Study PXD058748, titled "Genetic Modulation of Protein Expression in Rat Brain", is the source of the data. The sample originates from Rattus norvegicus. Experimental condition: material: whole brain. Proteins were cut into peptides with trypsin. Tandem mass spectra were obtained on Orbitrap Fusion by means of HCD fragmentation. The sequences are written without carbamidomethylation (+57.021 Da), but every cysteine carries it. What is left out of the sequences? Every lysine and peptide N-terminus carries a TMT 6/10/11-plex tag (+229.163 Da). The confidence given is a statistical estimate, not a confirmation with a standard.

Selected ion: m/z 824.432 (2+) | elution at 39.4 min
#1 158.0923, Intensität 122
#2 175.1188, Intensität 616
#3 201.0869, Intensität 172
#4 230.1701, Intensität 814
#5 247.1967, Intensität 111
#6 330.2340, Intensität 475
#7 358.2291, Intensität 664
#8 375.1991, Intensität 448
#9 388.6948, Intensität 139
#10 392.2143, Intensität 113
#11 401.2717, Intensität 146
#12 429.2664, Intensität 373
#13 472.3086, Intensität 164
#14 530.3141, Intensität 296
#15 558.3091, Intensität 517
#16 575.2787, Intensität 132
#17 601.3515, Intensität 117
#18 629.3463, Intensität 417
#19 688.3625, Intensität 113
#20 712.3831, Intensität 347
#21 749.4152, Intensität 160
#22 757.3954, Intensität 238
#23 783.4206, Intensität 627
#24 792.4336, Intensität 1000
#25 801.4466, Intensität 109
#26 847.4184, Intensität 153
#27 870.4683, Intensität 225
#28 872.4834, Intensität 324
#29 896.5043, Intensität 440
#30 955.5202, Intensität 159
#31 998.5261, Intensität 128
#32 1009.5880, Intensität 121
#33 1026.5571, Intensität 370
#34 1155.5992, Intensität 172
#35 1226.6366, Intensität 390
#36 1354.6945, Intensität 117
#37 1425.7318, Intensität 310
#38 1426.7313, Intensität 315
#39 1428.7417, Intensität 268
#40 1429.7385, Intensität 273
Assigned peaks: 175.12: y1+ +R; 375.20: y3+ +AE; 575.28: y5+ +AE; 688.36: y6+ +L; 801.45: y7+ +L; 872.48: y8+ +A; 358.23: b1+ +Q; 429.27: b2+ +A; 558.31: b3+ +E; 629.35: b4+ +A; 847.42: b6+ +M[Oxidation]A; 158.09: y1-NH3+; 955.52: y9-CH4SO+; 1026.56: y10-CH4SO+; 1155.60: y11-CH4SO+; 1226.64: y12-CH4SO+; 712.38: b5-CH4SO+; 783.42: b6-CH4SO+; 896.50: b7-CH4SO+; 1009.59: b8-CH4SO+; 330.23: a1+; 401.27: a2+; 530.31: a3+; 601.35: a4+; 792.43: parent-CH4SO++; 201.09: int. AE; 230.17: cleaved tag
Peptide call: QAEAM[Oxidation]ALLAEAER, 99%
Mods: oxidation on M5
Chemical formula: C66[13C]4H119N18[15N]O24S
Theoretical neutral mass: 1646.8501 Da
Matched intensity: 79%
Cleavages seen: 10 of 12
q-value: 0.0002
Taxon: Rattus norvegicus
Neutral mass: 1646.849 Da
Residues the ladder does not order: A9-E10, A11-E12